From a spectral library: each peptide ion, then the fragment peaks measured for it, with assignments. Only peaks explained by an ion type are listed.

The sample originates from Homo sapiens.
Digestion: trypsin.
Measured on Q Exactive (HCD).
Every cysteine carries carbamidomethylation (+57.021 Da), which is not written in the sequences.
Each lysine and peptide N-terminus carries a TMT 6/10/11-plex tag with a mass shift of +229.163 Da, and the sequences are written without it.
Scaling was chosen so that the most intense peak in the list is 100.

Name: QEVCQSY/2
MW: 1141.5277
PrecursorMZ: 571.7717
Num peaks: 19
101.071 5 Imm-Q
133.043 21 Imm-C(cam)
136.076 20 Imm-Y
182.081 30 y1
230.170 17 cleaved tag
251.103 6 y2-H2O
269.114 15 y2
289.097 8 internal CQ
330.234 6 a1
358.229 21 b1
379.162 4 y3-H2O
459.277 11 a2
487.272 100 b2
558.346 15 a3
586.341 65 b3
718.377 16 a4
746.372 26 b4
846.435 7 a5
874.429 10 b5
Confidence: 99%

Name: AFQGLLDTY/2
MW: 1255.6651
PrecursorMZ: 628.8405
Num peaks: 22
120.081 6 Imm-F
136.076 16 Imm-Y
182.081 22 y1
189.087 6 internal DT-CO
217.082 9 internal DT
229.118 7 internal LD
230.170 18 cleaved tag
273.213 8 a1
283.129 8 y2
301.207 16 b1
380.145 9 y3-H2O
420.282 4 a2
448.277 17 b2
548.341 5 a3
576.335 25 b3
605.363 3 a4
633.357 100 b4
718.447 30 a5
746.442 45 b5
831.533 4 a6
859.524 6 b6
974.553 13 b7
Confidence: 99%

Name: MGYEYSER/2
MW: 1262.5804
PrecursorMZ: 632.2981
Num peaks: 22
102.055 8 Imm-E
136.076 39 Imm-Y
158.092 19 y1-NH3
175.119 100 y1
217.082 10 internal SE
230.170 70 cleaved tag
287.135 10 y2-NH3
333.216 18 a1
361.211 16 b1
374.168 10 y3-NH3
418.232 20 b2
553.301 14 a3
554.257 35 y4
581.297 31 b3
682.345 18 a4
710.339 79 b4
845.408 12 a5
873.402 31 b5
903.385 32 y7
932.441 7 a6
942.423 11 b6-H2O
960.434 12 b6
Confidence: 99%